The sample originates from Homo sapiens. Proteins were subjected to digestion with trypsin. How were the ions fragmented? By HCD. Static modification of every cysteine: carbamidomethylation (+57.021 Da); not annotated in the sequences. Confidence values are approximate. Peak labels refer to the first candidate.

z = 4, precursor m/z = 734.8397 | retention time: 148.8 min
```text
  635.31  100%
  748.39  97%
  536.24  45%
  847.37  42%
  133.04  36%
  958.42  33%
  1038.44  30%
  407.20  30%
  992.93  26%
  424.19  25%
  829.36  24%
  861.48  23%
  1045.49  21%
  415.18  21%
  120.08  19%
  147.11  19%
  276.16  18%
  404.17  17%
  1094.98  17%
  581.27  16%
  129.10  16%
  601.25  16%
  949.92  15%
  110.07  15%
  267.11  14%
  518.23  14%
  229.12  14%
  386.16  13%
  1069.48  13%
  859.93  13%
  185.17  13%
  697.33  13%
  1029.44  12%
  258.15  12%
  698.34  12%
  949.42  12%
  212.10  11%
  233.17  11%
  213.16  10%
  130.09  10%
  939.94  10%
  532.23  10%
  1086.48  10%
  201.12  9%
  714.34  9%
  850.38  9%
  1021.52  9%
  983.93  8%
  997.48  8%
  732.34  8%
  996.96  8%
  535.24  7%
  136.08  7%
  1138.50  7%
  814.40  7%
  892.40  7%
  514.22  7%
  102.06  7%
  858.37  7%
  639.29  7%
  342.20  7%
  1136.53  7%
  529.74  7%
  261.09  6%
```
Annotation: [(147.11, "y1"), (276.16, "y2"), (407.20, "y3"), (536.24, "y4"), (635.31, "y5"), (748.39, "y6"), (861.48, "y7"), (1021.52, "y8"), (1136.53, "y9"), (859.93, "y14^2"), (939.94, "y15^2"), (996.96, "y16^2"), (1045.49, "y17^2"), (697.33, "y17^3"), (267.11, "b2"), (404.17, "b3"), (532.23, "b4"), (732.34, "b6"), (847.37, "b7"), (424.19, "b7^2"), (529.74, "b9^2"), (850.38, "b14^2"), (958.42, "b16^2"), (639.29, "b16^3"), (1038.44, "b17^2"), (1094.98, "b18^2"), (129.10, "y1-H2O"), (130.09, "y1-NH3"), (258.15, "y2-H2O"), (518.23, "y4-H2O"), (386.16, "b3-H2O"), (514.22, "b4-H2O"), (601.25, "b5-H2O"), (714.34, "b6-H2O"), (829.36, "b7-H2O"), (415.18, "b7-H2O^2"), (892.40, "b15-NH3^2"), (949.42, "b16-H2O^2"), (1029.44, "b17-H2O^2"), (102.06, "a1"), (185.17, "int(LV-CO)"), (201.12, "int(SL)"), (212.10, "int(PN)"), (213.16, "int(LV)"), (229.12, "int(LD)"), (261.09, "int(EM)"), (342.20, "int(LVE)"), (698.34, "int(PRDLTD)"), (110.07, "Imm-H"), (133.04, "Imm-C(cam)"), (949.92, "b16-H2O^2 M+1")]
Proposed sequence: EHHQSLDPNCPRDLTDCLLVEMEK [very high]
Modifications: only the fixed ones; Formula: C121H194N36O43S3; Precursor mass error: +1.2 ppm; Backbone bonds with an ion: 18 of 23; Protein's organism: Homo sapiens; Observed mass: 2935.330 Da